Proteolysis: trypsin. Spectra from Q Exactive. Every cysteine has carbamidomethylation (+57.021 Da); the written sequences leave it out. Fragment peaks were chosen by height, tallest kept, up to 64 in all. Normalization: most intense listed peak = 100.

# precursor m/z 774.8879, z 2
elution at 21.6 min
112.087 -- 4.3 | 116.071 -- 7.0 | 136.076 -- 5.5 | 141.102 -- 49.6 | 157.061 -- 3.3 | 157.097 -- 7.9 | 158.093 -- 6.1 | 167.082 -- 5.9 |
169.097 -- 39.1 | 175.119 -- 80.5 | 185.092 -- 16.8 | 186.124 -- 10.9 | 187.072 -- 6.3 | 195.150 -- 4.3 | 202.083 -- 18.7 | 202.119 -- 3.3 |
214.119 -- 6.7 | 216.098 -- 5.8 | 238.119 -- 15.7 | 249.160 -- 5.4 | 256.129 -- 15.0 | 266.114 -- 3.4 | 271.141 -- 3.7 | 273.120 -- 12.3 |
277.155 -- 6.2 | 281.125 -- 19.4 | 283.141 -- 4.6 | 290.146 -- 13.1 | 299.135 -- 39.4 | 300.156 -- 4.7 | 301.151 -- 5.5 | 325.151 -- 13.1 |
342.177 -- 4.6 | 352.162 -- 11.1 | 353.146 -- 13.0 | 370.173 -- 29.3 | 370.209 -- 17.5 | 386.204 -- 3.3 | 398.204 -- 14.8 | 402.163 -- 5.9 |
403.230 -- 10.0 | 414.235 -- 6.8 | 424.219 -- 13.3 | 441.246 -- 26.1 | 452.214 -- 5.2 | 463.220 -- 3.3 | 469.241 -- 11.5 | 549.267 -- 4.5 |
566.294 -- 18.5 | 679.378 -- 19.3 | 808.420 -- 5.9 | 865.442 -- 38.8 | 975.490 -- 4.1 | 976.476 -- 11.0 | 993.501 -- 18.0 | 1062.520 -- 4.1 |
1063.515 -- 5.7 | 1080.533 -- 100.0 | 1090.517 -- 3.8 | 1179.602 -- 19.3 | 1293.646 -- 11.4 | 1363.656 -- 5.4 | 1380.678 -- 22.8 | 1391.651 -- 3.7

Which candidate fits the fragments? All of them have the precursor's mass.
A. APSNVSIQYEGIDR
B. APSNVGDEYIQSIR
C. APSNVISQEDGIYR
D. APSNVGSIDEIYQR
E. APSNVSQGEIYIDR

E, APSNVSQGEIYIDR. The matched b and y ions number 12 for A, 9 for B, 9 for C, 9 for D and 16 for E.

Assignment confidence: 99%
Peak annotations:
175.119 y(1)
290.146 y(2)
403.230 y(3)
566.294 y(4)
679.378 y(5)
808.420 y(6)
865.442 y(7)
993.501 y(8)
1080.533 y(9)
1179.602 y(10)
1293.646 y(11)
1380.678 y(12)
169.097 b(2)
256.129 b(3)
370.173 b(4)
469.241 b(5)
158.093 y(1)-NH3
273.120 y(2)-NH3
386.204 y(3)-NH3
549.267 y(4)-NH3
424.219 y(7)-H2O 2+
975.490 y(8)-H2O
976.476 y(8)-NH3
1062.520 y(9)-H2O
1063.515 y(9)-NH3
1363.656 y(12)-NH3
238.119 b(3)-H2O
352.162 b(4)-H2O
353.146 b(4)-NH3
452.214 b(5)-NH3
141.102 a(2)
342.177 a(4)
441.246 a(5)
157.097 int. PS-CO
167.082 int. PS-H2O
185.092 int. PS
186.124 int. NV-CO
187.072 int. GE
202.083 int. SN
214.119 int. NV
216.098 int. SQ
249.160 int. IY-CO
277.155 int. IY
281.125 int. PSN-H2O
283.141 int. SNV-H2O
299.135 int. PSN
300.156 int. GEI
301.151 int. SNV
398.204 int. PSNV
402.163 int. SQGE
463.220 int. GEIY
112.087 imm(R-NH3)
136.076 imm(Y)